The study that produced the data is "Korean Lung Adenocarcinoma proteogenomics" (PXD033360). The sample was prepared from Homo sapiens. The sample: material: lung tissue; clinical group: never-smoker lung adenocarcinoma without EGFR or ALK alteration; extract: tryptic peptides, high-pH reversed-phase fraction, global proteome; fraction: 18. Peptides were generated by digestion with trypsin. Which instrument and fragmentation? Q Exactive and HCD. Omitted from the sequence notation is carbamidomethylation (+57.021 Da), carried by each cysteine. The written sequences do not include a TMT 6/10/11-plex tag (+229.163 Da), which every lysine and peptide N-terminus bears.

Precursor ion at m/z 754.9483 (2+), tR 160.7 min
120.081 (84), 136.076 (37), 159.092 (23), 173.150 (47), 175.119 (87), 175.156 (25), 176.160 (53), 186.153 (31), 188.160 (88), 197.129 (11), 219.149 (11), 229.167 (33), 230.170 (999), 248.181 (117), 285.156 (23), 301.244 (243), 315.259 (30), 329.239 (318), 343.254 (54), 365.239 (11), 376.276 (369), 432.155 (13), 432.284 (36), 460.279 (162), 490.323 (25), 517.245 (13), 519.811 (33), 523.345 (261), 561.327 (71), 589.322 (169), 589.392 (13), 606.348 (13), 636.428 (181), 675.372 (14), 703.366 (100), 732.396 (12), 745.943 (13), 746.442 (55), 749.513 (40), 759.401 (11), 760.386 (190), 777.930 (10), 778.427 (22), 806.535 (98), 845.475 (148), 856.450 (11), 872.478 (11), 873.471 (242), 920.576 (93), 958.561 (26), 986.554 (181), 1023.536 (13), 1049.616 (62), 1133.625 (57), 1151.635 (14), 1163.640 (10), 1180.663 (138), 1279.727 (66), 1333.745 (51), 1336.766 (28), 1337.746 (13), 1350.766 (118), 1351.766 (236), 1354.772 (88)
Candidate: VMENGLLFK - almost certain
PTMs: only the fixed ones; Mass error: -1.2 ppm; Bonds covered: 8 of 8; Species: Homo sapiens
Marked peaks:
120.081	immonium F
230.170	whole tag
285.156	internal NGL
301.244	a1
329.239	b1
376.276	y1
432.155	internal MENG
432.284	a2
460.279	b2
523.345	y2
561.327	a3
589.322	b3
636.428	y3
675.372	a4
703.366	b4
732.396	a5
745.943	parent-18(2+)
746.442	parent-17(2+)
749.513	y4
760.386	b5
806.535	y5
845.475	a6
856.450	b6-17
873.471	b6
920.576	y6
958.561	a7
986.554	b7
1049.616	y7
1133.625	b8
1163.640	y8-17
1180.663	y8